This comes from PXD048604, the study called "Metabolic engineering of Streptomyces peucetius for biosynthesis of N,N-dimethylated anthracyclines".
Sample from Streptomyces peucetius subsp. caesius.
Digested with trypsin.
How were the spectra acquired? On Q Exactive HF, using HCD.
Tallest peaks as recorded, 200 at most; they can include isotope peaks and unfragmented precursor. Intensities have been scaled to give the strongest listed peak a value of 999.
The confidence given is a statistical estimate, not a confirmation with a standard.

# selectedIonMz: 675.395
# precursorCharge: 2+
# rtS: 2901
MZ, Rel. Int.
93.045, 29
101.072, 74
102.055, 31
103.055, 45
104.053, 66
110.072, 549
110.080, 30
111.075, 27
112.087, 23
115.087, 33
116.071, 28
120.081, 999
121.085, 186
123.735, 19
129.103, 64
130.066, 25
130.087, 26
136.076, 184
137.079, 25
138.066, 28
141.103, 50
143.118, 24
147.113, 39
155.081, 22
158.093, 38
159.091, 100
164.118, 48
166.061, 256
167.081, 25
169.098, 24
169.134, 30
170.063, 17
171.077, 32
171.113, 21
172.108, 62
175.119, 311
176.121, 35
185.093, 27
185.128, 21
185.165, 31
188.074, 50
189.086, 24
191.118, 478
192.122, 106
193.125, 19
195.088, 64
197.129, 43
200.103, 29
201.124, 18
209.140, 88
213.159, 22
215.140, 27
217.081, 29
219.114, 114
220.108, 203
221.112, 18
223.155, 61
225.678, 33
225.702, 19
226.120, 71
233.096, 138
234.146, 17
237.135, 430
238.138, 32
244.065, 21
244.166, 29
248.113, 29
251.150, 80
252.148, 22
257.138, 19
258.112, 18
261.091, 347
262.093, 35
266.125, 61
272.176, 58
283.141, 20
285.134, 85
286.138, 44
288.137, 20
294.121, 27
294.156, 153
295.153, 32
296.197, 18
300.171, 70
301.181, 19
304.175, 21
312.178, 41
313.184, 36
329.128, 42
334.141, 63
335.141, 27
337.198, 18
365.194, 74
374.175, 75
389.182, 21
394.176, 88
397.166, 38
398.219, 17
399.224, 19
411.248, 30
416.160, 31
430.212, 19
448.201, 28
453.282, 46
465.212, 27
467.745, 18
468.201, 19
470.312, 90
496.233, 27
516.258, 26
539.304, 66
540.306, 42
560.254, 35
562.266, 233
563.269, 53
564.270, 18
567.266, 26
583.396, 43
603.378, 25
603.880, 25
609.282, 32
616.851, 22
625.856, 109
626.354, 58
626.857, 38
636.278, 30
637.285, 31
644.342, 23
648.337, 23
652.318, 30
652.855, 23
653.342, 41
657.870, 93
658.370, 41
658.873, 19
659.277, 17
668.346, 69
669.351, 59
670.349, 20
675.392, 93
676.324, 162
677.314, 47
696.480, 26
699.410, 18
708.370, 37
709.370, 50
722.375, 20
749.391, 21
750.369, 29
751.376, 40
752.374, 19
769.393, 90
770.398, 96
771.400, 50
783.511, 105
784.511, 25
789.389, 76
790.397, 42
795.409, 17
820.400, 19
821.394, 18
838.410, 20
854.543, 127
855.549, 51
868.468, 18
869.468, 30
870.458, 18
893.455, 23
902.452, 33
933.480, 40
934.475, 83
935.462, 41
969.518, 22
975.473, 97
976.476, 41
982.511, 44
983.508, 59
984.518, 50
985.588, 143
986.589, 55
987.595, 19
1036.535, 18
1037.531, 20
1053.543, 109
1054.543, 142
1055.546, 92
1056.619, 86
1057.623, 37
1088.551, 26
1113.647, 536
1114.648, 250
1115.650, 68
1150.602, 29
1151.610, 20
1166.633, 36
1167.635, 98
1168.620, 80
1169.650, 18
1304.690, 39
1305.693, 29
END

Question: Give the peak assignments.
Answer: 175.119 is y1; 470.312 is y4; 583.396 is y5; 696.480 is y6; 783.511 is y7; 854.543 is y8; 985.588 is y9; 1056.619 is y10; 1113.647 is y11; 625.856 is y12^2; 237.135 is b2; 294.156 is b3; 365.194 is b4; 496.233 is b5; 567.266 is b6; 158.093 is y1-NH3; 453.282 is y4-NH3; 616.851 is y12-H2O^2; 209.140 is a2; 337.198 is a4; 675.392 is prec^2; 266.125 is HGA internal; 296.197 is PVV internal; 397.166 is HGAM internal; 104.053 is imm. M; 110.072 is imm. H; 112.087 is imm. R-NH3; 111.075 is imm. H 13C; 176.121 is y1 13C; 238.138 is b2 13C; 626.354 is y12^2 13C; 626.857 is y12^2 13C2; 784.511 is y7 13C; 855.549 is y8 13C; 986.589 is y9 13C; 987.595 is y9 13C2; 1057.623 is y10 13C; 1114.648 is y11 13C; 1115.650 is y11 13C2

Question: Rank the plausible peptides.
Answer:
  VHGAMASLLPVVR: 90%
Probably co-isolated: AFSTYFHLANVTEQVHR [z=3] - 219.114 is b2; 312.178 is y2; 411.248 is y3; 539.304 is y4; 668.346 is y5; 769.393 is y6; 868.468 is y7; 982.511 is y8; 1053.543 is y9; 1166.633 is y10